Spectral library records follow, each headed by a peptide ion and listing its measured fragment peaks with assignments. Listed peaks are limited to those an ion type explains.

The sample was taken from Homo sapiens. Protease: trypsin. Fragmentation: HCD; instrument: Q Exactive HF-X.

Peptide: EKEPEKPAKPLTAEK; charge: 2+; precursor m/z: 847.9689
129.102:44.7 (y1-H2O), 130.086:7.6 (y1-NH3), 147.112:8.3 (y1), 227.102:16.4 (internal EP), 240.133:48.1 (b2-H2O), 258.143:25.1 (b2),
276.153:11.5 (y2), 347.191:13.3 (y3), 355.197:39.7 (internal KEP), 369.175:29.0 (b3-H2O), 387.186:54.3 (b3), 448.241:15.0 (y4),
484.236:8.0 (b4), 595.269:6.0 (b5-H2O), 613.281:7.0 (b5), 654.878:76.8 (y12²⁺), 658.375:39.8 (y6), 701.380:13.1 (b13-H2O²⁺),
710.391:29.5 (b13²⁺), 719.398:20.8 (y13²⁺), 741.370:18.0 (b6), 774.905:18.0 (b14²⁺), 783.459:7.0 (y14²⁺), 838.966:100.0 (precursor-H2O²⁺),
954.561:57.9 (y9), 1082.653:12.8 (y10), 1308.755:51.1 (y12)
Estimated probability: 99%